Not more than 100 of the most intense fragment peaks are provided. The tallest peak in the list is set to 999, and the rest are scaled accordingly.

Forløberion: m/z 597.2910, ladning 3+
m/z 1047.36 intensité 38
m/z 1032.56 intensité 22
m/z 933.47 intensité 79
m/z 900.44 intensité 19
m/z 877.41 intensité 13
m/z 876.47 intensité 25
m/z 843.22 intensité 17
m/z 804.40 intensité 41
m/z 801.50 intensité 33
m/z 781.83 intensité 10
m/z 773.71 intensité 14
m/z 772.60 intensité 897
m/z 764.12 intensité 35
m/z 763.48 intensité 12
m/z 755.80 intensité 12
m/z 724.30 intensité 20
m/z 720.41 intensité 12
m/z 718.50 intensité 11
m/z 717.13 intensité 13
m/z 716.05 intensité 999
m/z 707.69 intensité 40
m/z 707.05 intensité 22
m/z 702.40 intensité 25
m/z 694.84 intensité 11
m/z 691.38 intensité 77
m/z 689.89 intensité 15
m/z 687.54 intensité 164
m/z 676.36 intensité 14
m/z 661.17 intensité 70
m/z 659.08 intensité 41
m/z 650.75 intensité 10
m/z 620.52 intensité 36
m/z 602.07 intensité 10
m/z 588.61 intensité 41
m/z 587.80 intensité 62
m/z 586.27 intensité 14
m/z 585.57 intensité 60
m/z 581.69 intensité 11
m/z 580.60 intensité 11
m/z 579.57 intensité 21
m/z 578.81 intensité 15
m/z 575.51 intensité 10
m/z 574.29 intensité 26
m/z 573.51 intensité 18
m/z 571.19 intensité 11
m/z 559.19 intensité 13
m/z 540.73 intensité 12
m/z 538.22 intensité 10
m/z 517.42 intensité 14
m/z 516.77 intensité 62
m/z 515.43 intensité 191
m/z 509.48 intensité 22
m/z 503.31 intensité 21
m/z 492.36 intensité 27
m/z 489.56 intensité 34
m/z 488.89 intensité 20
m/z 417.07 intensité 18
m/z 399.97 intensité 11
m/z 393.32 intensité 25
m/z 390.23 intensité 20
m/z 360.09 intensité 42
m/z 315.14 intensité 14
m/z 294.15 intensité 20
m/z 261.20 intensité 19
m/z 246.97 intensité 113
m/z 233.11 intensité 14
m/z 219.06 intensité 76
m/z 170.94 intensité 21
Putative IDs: {"DMLGGNGISDEYHIIR": 0.99}
Calculated mass: 1788.8465 Da; Precursor mass error: +2.6 ppm; Share of listed intensity explained: 66%; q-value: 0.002; Neutral mass: 1788.851 Da
Ions assigned: y8+ at 1032.56, y8++ at 516.77, y11++ +NGI at 659.08, y12++ +G at 687.54, y13++ +G at 716.05, y14++ +L at 772.60, y14+++ at 515.43, b2+ +DM at 246.97, b3+ +L at 360.09, a2+ at 219.06

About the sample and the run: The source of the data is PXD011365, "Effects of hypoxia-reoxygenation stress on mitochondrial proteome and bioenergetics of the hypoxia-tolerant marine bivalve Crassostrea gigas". The sample material stems from Magallana gigas. Proteins were subjected to digestion with trypsin. Fragmentation: CID. MS2 resolution: low (0.5 m/z tolerance).